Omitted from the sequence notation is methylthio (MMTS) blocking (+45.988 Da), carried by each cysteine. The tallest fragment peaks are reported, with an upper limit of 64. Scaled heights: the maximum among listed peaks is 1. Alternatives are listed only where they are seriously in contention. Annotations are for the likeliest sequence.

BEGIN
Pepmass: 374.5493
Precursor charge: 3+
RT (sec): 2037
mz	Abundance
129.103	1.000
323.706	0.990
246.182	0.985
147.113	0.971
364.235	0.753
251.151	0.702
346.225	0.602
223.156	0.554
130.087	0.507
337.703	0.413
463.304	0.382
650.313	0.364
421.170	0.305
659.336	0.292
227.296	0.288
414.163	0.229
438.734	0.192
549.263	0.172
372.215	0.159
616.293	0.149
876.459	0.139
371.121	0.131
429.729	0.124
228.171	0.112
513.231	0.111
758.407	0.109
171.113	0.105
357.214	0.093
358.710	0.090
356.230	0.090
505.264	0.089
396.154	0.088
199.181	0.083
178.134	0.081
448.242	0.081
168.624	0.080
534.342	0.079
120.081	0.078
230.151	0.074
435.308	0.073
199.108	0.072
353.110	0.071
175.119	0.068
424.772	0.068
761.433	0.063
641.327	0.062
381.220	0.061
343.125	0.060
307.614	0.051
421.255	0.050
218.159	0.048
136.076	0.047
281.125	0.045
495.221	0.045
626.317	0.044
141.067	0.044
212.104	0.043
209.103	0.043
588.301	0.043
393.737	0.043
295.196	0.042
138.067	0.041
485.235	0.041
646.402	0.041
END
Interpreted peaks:
147.11  y1
246.18  y2
448.24  y4
505.26  y5
588.30  y6
659.34  y7
758.41  y8
251.15  b2
364.24  b3
463.30  b4
534.34  b5
337.70  b7++
761.43  b8
381.22  b8++
876.46  b9
438.73  b9++
129.10  y1-H2O
130.09  y1-NH3
228.17  y2-H2O
641.33  y7-H2O
346.23  b3-H2O
372.22  b8-H2O++
429.73  b9-H2O++
223.16  a2
435.31  a4
141.07  internal-T(-18.01)G
171.11  internal-VA
212.10  internal-AT(-18.01)G
343.13  internal-T(-18.01)GSD
Candidates: {"HIIVAT(-18.01)GSDVK": 0.90}
Mass error: +1.8 ppm; Bonds covered: 9 of 10; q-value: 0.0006; Neutral mass: 1120.626 Da

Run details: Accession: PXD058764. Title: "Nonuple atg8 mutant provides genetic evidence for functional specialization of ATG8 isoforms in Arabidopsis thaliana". This one is from Arabidopsis thaliana. Sample details: strain: Col-0; material: seedlings, 7-day-old; extract: streptavidin pull-down of biotinylated proteins, on-bead trypsin digest. Proteins were proteolysed with trypsin. How were the spectra acquired? On Orbitrap Exploris 480, using HCD.